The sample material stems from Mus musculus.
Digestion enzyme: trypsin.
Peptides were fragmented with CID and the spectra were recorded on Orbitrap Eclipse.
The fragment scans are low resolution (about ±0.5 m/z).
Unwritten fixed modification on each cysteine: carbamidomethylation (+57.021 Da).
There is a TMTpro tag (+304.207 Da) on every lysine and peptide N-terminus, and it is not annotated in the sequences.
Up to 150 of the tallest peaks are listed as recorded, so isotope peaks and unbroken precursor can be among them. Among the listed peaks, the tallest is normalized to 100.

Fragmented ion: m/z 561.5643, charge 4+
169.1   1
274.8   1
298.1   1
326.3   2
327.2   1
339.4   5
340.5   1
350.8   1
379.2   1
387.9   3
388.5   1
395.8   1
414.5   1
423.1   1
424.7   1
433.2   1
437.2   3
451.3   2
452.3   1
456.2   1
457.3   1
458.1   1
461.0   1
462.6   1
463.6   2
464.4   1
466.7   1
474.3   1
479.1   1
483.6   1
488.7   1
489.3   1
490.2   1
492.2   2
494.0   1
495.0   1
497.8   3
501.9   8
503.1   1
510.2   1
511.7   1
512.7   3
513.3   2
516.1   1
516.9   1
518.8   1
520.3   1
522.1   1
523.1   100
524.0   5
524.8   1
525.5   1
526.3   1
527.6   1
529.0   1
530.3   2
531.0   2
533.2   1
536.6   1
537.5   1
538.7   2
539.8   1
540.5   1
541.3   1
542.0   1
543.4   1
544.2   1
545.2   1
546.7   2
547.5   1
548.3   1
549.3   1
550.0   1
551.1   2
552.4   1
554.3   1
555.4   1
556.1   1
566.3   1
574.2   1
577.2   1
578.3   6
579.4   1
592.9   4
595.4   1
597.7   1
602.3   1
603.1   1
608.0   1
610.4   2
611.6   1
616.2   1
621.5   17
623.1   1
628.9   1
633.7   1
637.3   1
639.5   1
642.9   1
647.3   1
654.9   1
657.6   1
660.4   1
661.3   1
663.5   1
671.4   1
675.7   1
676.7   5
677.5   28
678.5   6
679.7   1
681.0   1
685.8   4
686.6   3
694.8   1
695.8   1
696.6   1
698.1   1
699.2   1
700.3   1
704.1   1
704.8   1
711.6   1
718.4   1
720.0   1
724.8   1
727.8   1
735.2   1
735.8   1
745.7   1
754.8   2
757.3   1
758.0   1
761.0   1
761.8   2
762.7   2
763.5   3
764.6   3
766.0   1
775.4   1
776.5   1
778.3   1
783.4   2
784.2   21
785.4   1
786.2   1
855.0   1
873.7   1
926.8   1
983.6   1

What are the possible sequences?
SSVVPVEGCPELPHK, 0.99

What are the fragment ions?
592.9: y7++
621.5: y8++
784.2: y11++
523.1: y11+++
578.3: b3
677.5: b4
501.9: b7++
530.3: b8++
579.4: b3 iso1
678.5: b4 iso1